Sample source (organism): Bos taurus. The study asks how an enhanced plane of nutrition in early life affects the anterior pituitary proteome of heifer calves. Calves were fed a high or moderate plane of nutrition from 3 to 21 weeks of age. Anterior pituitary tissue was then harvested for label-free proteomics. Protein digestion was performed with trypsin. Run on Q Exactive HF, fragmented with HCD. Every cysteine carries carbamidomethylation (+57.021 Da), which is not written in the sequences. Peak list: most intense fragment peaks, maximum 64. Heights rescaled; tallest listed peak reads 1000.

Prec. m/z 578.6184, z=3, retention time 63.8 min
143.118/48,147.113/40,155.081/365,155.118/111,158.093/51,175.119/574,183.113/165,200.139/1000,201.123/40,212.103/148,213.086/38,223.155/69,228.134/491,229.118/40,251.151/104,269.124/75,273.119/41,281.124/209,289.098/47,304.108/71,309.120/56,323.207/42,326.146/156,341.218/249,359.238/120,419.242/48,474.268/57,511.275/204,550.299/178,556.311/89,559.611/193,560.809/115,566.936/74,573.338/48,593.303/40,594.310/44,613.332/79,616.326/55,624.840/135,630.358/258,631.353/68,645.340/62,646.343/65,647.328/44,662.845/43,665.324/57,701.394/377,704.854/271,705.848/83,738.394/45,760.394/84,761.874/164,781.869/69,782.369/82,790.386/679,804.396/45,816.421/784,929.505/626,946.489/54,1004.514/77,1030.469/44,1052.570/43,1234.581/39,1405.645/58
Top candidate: GPGNCQVSLRDLFDR
Estimated probability: 0.99
Molecular formula: C72H116N24O24S | Calculated monoisotopic mass: 1732.8315 Da | Precursor mass error: +1.1 ppm | Bonds covered: 10 of 14 | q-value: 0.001 | Precursor neutral mass: 1732.833 Da | Order not shown by the fragments: S8-R10, L12-D14
Matched peaks: 155.081 = b2 | 158.093 = y1-NH3 | 175.119 = y1 | 212.103 = b3 | 269.124 = int. PGN | 273.119 = y2-NH3 | 309.120 = b4-NH3 | 326.146 = b4 | 511.275 = y8++ | 550.299 = y4 | 559.611 = y14+++ | 560.809 = y9++ | 616.326 = y10-NH3++ | 624.840 = y10++ | 665.324 = y5 | 704.854 = y11++ | 761.874 = y12++ | 781.869 = y13-NH3++ | 782.369 = y13-NH3++ isotope | 790.386 = y13++ | 804.396 = y6-NH3 | 1004.514 = y8-NH3